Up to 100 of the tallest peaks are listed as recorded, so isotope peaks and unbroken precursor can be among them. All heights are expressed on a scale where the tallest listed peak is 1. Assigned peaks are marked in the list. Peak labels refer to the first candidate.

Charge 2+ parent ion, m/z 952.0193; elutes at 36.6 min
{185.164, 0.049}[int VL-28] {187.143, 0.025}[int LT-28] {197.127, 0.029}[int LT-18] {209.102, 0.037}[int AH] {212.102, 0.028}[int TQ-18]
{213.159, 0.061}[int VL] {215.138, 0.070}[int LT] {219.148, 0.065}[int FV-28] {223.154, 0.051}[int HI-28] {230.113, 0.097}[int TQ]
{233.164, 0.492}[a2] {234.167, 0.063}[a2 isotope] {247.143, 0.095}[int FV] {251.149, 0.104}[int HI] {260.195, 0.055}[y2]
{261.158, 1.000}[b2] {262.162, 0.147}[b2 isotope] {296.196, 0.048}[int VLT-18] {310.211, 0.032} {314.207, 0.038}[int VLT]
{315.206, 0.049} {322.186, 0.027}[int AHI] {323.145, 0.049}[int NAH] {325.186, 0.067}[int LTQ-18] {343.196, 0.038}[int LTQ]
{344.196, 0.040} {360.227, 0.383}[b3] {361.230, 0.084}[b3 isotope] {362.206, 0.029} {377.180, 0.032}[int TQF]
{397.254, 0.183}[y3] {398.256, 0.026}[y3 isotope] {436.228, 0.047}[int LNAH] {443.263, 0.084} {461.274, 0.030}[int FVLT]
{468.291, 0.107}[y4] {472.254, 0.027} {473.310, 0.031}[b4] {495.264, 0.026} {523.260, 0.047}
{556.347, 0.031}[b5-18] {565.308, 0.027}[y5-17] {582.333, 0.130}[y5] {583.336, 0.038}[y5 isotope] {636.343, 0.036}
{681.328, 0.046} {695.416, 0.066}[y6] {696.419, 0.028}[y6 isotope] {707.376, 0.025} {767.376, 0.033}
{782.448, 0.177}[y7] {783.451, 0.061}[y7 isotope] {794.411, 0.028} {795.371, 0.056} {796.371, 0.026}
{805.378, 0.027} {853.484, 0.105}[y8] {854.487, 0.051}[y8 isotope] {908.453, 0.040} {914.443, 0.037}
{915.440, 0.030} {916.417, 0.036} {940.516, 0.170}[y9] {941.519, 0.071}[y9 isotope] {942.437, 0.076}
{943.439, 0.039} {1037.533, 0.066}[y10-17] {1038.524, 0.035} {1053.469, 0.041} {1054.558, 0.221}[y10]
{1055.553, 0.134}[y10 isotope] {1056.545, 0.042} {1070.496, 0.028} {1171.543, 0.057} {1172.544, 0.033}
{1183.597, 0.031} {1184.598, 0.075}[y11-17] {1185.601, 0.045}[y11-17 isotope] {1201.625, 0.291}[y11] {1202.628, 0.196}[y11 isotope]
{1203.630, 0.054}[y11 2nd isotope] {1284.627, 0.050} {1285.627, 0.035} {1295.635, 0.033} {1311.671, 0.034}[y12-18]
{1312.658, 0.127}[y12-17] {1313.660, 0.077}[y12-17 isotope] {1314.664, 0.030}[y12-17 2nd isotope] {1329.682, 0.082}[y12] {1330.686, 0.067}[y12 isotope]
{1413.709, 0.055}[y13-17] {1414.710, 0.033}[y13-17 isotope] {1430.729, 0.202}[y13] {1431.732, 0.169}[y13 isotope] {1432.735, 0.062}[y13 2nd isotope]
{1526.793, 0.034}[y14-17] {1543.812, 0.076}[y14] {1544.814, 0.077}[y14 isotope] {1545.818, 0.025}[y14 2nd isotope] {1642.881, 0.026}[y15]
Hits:
- IFVLTQFNSASLNAHIK (confidence 99%)
Modifications: none; Precursor error: -6.5 ppm; Share of listed intensity explained: 85%; Cleavages seen: 14 of 16; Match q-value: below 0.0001; Species: Flavobacterium johnsoniae; Measured neutral mass: 1902.024 Da; Order not fixed by the main ion series: I1-F2, I16-K17

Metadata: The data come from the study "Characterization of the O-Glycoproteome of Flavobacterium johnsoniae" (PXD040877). The specimen is from Flavobacterium johnsoniae UW101. Recorded for this sample: strain: UW101; material: soluble fraction; extract: SDS-PAGE gel bands, trypsin digest. Protein digestion was performed with trypsin. These spectra were measured on Orbitrap Fusion Lumos.